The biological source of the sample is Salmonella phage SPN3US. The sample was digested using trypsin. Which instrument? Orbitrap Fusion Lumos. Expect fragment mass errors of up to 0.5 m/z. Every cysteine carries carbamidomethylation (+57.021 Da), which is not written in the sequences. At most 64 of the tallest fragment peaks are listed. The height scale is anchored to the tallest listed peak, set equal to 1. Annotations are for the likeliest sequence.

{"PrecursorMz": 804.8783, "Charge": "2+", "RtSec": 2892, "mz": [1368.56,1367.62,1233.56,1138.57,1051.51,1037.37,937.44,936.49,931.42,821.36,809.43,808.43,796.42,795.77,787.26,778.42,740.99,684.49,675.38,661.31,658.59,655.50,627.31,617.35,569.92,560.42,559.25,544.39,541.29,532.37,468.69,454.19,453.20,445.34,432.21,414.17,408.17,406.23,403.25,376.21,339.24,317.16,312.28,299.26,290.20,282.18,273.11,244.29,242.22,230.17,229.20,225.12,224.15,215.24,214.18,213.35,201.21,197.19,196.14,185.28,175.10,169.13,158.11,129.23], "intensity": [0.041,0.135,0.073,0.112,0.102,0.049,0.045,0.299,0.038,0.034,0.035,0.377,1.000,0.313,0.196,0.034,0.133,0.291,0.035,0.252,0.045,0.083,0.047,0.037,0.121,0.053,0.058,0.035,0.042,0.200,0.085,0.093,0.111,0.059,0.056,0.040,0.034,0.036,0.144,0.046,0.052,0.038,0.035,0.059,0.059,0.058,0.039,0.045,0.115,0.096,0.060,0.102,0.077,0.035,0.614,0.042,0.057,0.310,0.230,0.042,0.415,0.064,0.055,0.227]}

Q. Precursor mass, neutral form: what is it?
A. In daltons, 1607.742, from (m/z − 1.00728) × 2.

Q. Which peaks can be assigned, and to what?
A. [(158.11, "y1-NH3"), (175.10, "y1"), (214.18, "a2"), (224.15, "b2-H2O"), (225.12, "b2-NH3"), (242.22, "b2"), (273.11, "y2-NH3"), (282.18, "b3-NH3"), (290.20, "y2"), (299.26, "b3"), (339.24, "b4-NH3"), (403.25, "y3"), (453.20, "b5-H2O"), (468.69, "y7^2"), (532.37, "y4"), (541.29, "b6-NH3"), (569.92, "y9^2"), (627.31, "y10^2"), (661.31, "y5"), (684.49, "y12^2"), (740.99, "y13^2"), (795.77, "p-H2O^2"), (808.43, "y6"), (809.43, "y6 M+1"), (931.42, "b9-NH3"), (936.49, "y7"), (937.44, "y7 M+1"), (1051.51, "y8"), (1138.57, "y9"), (1367.62, "y12"), (1368.56, "y12 M+1")]

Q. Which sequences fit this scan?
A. QIGGDSDKFEELDR (prob. 99%)